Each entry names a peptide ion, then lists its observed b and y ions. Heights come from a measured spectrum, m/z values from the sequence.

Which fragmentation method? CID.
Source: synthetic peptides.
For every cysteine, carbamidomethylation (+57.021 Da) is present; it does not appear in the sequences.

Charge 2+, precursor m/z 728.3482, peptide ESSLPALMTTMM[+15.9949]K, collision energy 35
217.082 3 b2
294.148 10 y2
304.114 25 b3
417.198 59 b4
425.189 25 y3
436.208 1 y7^2+
514.251 9 b5
520.253 273 y9^2+
526.236 80 y4
576.795 36 y10^2+
585.288 16 b6
620.311 24 y11^2+
627.284 181 y5
663.827 15 y12^2+
698.372 52 b7
758.325 261 y6
829.412 25 b8
871.409 95 y7
930.460 23 b9
942.446 37 y8
1031.508 6 b10
1039.498 999 y9
1152.583 31 y10
1162.548 9 b11
1239.615 23 y11
1309.584 19 b12
1326.647 5 y12

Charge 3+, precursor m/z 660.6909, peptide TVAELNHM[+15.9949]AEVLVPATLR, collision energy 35
195.129 1 y3^2+
201.123 3 b2
272.160 2 b3
279.174 37 y5^2+
288.203 3 y2
328.708 11 y6^2+
383.198 4 b7^2+
385.250 5 y7^2+
389.251 12 y3
401.203 4 b4
434.784 10 y8^2+
460.288 16 y4
492.234 8 b9^2+
499.306 6 y9^2+
514.287 5 b5
534.824 4 y10^2+
556.756 62 b10^2+
557.341 783 y5
606.290 442 b11^2+
608.342 12 y11^2+
628.330 23 b6
656.409 33 y6
676.871 7 y12^2+
712.366 999 b13^2+
733.893 6 y13^2+
760.893 28 b14^2+
765.389 3 b7
769.493 98 y7
790.435 7 y14^2+
796.411 9 b15^2+
846.935 7 b16^2+
854.956 10 y15^2+
868.561 30 y8
912.424 11 b8
940.009 1 y17^2+
983.461 9 b9
997.604 4 y9
1068.641 1 y10
1112.504 27 b10
1211.573 32 b11
1324.657 11 b12
1423.725 16 b13

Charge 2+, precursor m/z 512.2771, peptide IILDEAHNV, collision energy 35
227.175 305 b2
232.129 5 y2
285.138 1 y5^2+
340.259 65 b3
369.188 27 y3
399.193 58 y7^2+
440.225 57 y4
453.738 41 b8^2+
455.286 45 b4
569.268 56 y5
584.329 33 b5
655.366 16 b6
684.295 186 y6
792.425 18 b7
797.379 999 y7
906.468 9 b8
910.463 21 y8

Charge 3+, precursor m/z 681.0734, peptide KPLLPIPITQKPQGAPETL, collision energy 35
226.155 3 b2
233.150 24 y2
275.192 1 b5^2+
339.239 4 b3
362.192 1 y3
380.260 14 b7^2+
436.802 14 b8^2+
452.323 20 b4
459.245 229 y4
470.759 5 y9^2+
487.326 21 b9^2+
530.282 12 y5
534.788 12 y10^2+
549.376 2 b5
551.355 37 b10^2+
585.312 41 y11^2+
587.304 18 y6
615.403 109 b11^2+
641.854 1 y12^2+
662.460 66 b6
663.929 32 b12^2+
690.380 14 y13^2+
727.958 59 b13^2+
756.469 27 b14^2+
759.513 3 b7
791.988 999 b15^2+
795.448 13 y15^2+
812.415 90 y8
840.514 12 b16^2+
872.597 28 b8
905.035 280 b17^2+
908.533 2 y17^2+
940.510 28 y9
955.559 213 b18^2+
973.644 11 b9
1068.568 10 y10
1101.703 14 b10
1169.616 12 y11
1229.798 1 b11
1282.700 1 y12
1379.753 1 y13
1454.909 1 b13

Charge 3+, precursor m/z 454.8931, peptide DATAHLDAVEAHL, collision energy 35
132.102 14 y1
187.071 86 b2
235.124 19 y4^2+
269.161 27 y2
284.658 57 y5^2+
288.119 30 b3
305.153 10 b6^2+
320.177 27 y6^2+
340.198 71 y3
359.156 16 b4
362.667 22 b7^2+
398.185 151 b8^2+
434.232 70 y8^2+
447.719 16 b9^2+
469.241 176 y4
496.215 7 b5
502.762 65 y9^2+
512.241 28 b10^2+
538.280 199 y10^2+
547.759 16 b11^2+
568.309 106 y5
588.804 999 y11^2+
609.299 14 b6
624.323 33 y12^2+
639.346 35 y6
724.326 16 b7
754.373 15 y7
795.363 49 b8
867.457 4 y8
894.432 5 b9
1004.516 1 y9
1023.474 1 b10